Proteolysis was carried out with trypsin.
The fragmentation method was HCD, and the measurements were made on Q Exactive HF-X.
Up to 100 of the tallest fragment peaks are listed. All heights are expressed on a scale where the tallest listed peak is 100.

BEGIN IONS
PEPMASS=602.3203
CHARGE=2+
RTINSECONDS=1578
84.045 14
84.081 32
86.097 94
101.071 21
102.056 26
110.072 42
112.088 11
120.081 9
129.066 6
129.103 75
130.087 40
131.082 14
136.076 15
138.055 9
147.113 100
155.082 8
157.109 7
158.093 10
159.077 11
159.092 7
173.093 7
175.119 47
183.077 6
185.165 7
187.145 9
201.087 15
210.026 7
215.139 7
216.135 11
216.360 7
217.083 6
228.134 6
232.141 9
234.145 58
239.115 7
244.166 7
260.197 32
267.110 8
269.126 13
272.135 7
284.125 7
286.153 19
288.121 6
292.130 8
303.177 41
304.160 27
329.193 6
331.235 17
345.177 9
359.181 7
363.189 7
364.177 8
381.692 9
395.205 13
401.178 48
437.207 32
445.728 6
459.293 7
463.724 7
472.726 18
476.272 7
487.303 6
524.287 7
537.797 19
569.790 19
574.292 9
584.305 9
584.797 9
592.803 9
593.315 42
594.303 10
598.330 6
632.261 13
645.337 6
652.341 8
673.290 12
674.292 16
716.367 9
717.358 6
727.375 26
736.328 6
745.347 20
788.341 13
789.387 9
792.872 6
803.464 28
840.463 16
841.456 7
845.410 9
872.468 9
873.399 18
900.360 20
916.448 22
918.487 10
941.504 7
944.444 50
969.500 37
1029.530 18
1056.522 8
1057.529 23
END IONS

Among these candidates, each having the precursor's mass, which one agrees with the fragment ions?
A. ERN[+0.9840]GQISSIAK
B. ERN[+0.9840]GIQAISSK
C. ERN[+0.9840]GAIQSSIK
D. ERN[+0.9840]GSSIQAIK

Pick D, ERN[+0.9840]GSSIQAIK.

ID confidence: high
Explained peaks:
84.045 → imm(E-H2O)
84.081 → imm(K-NH3)
86.097 → imm(L/I)
101.071 → imm(Q)
102.056 → a1
112.088 → imm(R-NH3)
129.103 → y1-H2O
130.087 → y1-NH3
147.113 → y1
260.197 → y2
269.126 → b2-NH3
286.153 → b2
331.235 → y3
345.177 → GSSI internal
401.178 → b3
437.207 → b8++
459.293 → y4
463.724 → b9-H2O++
472.726 → b9++
537.797 → y10++
593.315 → precursor-H2O++
632.261 → b6
717.358 → a7
745.347 → b7
803.464 → y8
845.410 → a8
873.399 → b8
916.448 → a9
918.487 → y9
944.444 → b9
1029.530 → a10
1057.529 → b10